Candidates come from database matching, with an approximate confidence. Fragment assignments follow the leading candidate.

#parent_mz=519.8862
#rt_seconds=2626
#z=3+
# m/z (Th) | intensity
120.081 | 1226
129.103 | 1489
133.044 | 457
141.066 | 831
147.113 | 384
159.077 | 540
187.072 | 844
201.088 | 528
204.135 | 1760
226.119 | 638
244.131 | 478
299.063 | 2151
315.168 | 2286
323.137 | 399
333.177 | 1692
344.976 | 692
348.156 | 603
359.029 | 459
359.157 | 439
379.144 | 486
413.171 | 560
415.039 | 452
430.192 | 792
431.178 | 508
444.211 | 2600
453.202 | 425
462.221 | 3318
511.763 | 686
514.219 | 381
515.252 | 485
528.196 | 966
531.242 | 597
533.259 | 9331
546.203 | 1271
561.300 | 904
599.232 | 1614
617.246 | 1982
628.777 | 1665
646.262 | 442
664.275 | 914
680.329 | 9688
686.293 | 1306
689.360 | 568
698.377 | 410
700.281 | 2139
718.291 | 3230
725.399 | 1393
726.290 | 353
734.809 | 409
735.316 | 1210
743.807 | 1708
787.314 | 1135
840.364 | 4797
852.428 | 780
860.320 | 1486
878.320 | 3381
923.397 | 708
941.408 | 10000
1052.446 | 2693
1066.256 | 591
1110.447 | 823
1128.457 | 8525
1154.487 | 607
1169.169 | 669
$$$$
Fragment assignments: none made
Candidate sequences: unassigned
Measured neutral mass: 1556.637 Da

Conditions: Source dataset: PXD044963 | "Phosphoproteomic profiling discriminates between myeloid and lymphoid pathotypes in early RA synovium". The sample originates from Homo sapiens. Digestion enzyme: trypsin. Tandem mass spectra were obtained on Q Exactive.